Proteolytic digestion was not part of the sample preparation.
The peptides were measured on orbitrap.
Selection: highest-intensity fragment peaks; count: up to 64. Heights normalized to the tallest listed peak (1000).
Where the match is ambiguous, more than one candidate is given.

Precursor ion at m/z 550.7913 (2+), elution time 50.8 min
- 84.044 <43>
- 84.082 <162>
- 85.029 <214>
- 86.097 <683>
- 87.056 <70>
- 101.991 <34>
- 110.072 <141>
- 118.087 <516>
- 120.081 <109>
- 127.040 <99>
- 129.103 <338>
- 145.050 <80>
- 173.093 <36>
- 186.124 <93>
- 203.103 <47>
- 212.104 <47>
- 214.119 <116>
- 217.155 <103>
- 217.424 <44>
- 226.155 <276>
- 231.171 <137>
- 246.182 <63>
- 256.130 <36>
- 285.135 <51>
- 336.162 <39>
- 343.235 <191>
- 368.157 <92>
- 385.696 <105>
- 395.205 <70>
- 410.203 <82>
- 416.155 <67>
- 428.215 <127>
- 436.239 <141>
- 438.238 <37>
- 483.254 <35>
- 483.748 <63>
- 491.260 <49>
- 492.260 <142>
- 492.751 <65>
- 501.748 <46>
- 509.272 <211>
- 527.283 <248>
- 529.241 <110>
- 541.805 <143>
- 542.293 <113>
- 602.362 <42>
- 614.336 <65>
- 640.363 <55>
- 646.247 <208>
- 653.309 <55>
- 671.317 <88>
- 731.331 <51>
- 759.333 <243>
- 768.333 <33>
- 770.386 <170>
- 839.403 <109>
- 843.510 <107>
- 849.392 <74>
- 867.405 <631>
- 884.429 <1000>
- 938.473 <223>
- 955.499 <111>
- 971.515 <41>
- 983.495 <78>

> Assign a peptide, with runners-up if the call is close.
KEHFEVNVV
Est. probability: 98%

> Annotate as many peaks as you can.
84.044 -> E-H2O immonium, 84.082 -> K-NH3 immonium, 87.056 -> N immonium, 110.072 -> H immonium, 118.087 -> y1+, 120.081 -> F immonium, 217.155 -> y2+, 336.162 -> b5++, 385.696 -> b6++, 395.205 -> b3+, 653.309 -> b5-H2O+, 671.317 -> b5+, 770.386 -> b6+, 867.405 -> b7-NH3+, 884.429 -> b7+, 955.499 -> a8+, 983.495 -> b8+
Probable co-eluting peptide: TEHYDIPKV (2+, m/z 551.28): 246.182 -> y2+, 343.235 -> y3+, 368.157 -> b3+, 646.247 -> b5+, 759.333 -> b6+